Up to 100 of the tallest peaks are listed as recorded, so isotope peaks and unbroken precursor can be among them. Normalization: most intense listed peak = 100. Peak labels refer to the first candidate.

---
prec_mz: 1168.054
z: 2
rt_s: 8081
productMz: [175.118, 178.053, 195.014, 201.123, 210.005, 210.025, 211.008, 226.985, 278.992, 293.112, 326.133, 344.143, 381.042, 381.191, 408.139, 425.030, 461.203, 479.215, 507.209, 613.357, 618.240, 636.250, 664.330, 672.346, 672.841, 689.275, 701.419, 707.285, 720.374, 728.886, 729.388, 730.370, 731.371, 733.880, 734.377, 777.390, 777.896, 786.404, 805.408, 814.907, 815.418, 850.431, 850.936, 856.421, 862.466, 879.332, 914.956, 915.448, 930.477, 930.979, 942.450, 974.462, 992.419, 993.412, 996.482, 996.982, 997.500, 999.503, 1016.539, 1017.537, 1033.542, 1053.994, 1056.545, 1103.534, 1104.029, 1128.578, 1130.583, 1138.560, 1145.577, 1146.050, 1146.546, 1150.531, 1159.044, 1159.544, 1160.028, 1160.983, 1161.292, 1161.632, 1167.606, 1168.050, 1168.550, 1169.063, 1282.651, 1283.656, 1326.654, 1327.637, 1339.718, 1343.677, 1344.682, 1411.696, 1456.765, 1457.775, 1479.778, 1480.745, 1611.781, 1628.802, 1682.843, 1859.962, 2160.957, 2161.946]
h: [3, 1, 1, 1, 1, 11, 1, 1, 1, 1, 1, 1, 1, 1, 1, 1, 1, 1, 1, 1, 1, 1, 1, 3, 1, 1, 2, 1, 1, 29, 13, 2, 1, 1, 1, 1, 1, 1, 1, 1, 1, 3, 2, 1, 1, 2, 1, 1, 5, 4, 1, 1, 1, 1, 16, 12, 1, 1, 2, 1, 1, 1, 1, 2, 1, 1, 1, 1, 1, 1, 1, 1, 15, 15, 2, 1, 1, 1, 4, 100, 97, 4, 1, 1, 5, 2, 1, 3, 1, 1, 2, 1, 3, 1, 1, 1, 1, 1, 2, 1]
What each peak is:
1168.050	precursor++
1168.550	precursor++ isotope
728.886	y11++
996.482	y16++
1159.544	precursor-H2O++ isotope
1159.044	precursor-H2O++
729.388	y11++ isotope
996.982	y16++ isotope
1326.654	y10-NH3
850.431	y14++
175.118	y1
672.346	y10++
1343.677	y10
879.332	b8
1103.534	y18++
701.419	y5
850.936	y14++ isotope
1016.539	y7
1456.765	y11
2160.957	b18
1104.029	y18++ isotope
1611.781	y13-NH3
1053.994	y17++
2161.946	b18 isotope
992.419	b9
1682.843	y14-NH3
720.374	y11-NH3++
1457.775	y11 isotope
1145.577	y8
1344.682	y10 isotope
618.240	b5-H2O
326.133	b3-H2O
636.250	b5
344.143	b3
1017.537	y7 isotope
814.907	y13++
201.123	a2
999.503	y7-NH3
777.896	y12-NH3++
786.404	y12++
1628.802	y13
707.285	b6
507.209	b4
479.215	a4
613.357	y4-NH3
408.139	internal-DYE
689.275	b6-H2O
777.390	y12-H2O++
293.112	internal-YE
914.956	y15++
Peptide candidates:
#1 EVDYEAGDIPTEWEAWIRR - 0.99
Mods: none
Monoisotopic mass: 2334.0917 Da
Share of listed intensity explained: 84%
Bond coverage: 13 of 18
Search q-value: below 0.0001
Measured neutral mass: 2334.093 Da
Stretches of unproven order: P10-T11, W13-E14, A15-R18

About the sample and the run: Species in the dataset: Homo sapiens and Mus musculus. Proteolysis was carried out with trypsin. Mass spectrometer used: Q Exactive.